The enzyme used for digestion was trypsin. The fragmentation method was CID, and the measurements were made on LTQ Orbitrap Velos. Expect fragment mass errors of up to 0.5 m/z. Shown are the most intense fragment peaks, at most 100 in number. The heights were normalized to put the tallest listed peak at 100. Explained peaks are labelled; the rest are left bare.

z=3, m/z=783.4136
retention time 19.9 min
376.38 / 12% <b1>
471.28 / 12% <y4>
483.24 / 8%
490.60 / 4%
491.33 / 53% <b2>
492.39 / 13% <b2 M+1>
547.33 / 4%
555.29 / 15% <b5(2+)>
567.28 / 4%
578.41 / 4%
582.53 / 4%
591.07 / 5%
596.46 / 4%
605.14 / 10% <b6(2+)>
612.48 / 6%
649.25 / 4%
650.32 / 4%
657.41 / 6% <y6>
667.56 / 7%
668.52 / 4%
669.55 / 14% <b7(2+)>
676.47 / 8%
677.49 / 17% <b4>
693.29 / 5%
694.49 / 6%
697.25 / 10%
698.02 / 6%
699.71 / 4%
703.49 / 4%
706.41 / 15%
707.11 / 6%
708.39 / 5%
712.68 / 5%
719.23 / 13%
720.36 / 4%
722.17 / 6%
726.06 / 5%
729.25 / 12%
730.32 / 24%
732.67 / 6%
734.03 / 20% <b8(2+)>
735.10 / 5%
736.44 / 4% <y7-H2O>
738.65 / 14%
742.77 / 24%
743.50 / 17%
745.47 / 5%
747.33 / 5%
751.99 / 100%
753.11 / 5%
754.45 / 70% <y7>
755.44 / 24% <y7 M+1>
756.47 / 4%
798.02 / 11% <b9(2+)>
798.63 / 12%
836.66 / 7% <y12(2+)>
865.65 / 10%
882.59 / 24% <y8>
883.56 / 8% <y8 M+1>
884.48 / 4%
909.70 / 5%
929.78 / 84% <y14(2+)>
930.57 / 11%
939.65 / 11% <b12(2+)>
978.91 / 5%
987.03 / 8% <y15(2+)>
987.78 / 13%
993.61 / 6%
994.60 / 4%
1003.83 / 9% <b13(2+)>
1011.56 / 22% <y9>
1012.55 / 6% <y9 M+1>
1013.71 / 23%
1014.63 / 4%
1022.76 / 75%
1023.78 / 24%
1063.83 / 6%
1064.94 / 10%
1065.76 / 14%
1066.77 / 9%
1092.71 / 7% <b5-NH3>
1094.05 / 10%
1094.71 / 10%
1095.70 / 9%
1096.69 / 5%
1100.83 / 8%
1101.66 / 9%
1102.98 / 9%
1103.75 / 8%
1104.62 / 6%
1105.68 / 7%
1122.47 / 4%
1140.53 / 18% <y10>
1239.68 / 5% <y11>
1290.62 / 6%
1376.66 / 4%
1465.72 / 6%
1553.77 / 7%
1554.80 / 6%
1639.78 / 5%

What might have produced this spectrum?
- [+304.2054]-ADGEK[+304.2054]VEEQPGEQAPR (confident, 99%)

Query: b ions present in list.
b1, b2, b4, b5, b6, b7, b8, b9, b12 and b13.

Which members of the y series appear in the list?
y4, y6, y7, y8, y9, y10, y11, y12, y14 and y15.